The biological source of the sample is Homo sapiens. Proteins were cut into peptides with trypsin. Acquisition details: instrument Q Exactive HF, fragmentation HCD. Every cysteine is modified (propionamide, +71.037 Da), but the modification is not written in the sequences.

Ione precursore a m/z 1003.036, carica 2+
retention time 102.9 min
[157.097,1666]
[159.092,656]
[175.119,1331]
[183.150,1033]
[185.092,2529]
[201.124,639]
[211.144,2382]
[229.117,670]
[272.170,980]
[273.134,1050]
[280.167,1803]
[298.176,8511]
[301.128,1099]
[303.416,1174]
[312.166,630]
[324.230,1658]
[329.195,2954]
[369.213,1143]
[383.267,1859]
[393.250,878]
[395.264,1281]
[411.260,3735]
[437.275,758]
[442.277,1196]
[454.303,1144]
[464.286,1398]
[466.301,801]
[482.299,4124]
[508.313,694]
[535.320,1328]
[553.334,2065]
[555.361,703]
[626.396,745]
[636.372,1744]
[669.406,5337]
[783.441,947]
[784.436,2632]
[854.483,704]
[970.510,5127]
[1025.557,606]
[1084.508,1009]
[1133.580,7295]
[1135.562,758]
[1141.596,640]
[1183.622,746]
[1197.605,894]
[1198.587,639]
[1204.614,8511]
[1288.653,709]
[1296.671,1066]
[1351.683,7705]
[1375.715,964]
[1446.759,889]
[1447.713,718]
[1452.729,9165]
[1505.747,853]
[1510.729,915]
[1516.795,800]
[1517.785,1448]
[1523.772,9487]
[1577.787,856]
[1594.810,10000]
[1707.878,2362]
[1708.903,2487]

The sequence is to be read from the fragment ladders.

Precursor neutral mass is 2004.057 Da (m/z 1003.036, charge state 2+).

From the C-terminus, the y series, with water plus one proton (19.018) as its origin:
y1 175.119: +156.101 = R
y2 272.170: +97.051 = P
y3 329.195: +57.025 = G
y4 442.277: +113.082 = L/I
y5 555.361: +113.084 = L/I
y6 669.406: +114.045 = N
y7 784.436: +115.030 = D
y8 970.510: +186.074 = W
y9 1133.580: +163.070 = Y
y10 1204.614: +71.034 = A
y11 1351.683: +147.069 = F
y12 1452.729: +101.046 = T
y13 1523.772: +71.043 = A
y14 1594.810: +71.038 = A
y15 1707.878: +113.068 = L/I
Step from the last y ion to MH+: 297.19 = a gap (residues unknown)

From the N-terminus, the b series, with one proton (1.007) as its origin:
b2 185.092: +184.085 = a gap that fits P + S (order open)
b3 298.176: +113.084 = L/I
b4 411.260: +113.084 = L/I
b5 482.299: +71.039 = A
b6 553.334: +71.035 = A

The steps fix <gap 184.085>LLAATFAYWDNLLGPR, where a mass stands for residues that they leave open. L = Leu or Ile.

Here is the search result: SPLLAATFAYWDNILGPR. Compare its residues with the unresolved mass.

The gap of 184.085 is SP, calculated 184.085.
Total: 2004.047 Da calculated, 2004.057 Da from the precursor.

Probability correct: 0.99
Fragment ions: {"157.097": "a2", "159.092": "imm(W)", "175.119": "y1", "183.150": "internal PL-CO", "185.092": "b2", "211.144": "internal PL", "272.170": "y2", "280.167": "b3-H2O", "298.176": "b3", "312.166": "y3-NH3", "324.230": "internal PLL", "329.195": "y3", "383.267": "a4", "393.250": "b4-H2O", "395.264": "internal PLLA", "411.260": "b4", "442.277": "y4", "454.303": "a5", "464.286": "b5-H2O", "466.301": "internal PLLAA", "482.299": "b5", "535.320": "b6-H2O", "553.334": "b6", "555.361": "y5", "636.372": "b7-H2O", "669.406": "y6", "783.441": "b8-H2O", "784.436": "y7", "854.483": "b9-H2O", "970.510": "y8", "1133.580": "y9", "1204.614": "y10", "1351.683": "y11", "1452.729": "y12", "1505.747": "y13-H2O", "1523.772": "y13", "1577.787": "y14-NH3", "1594.810": "y14", "1707.878": "y15"}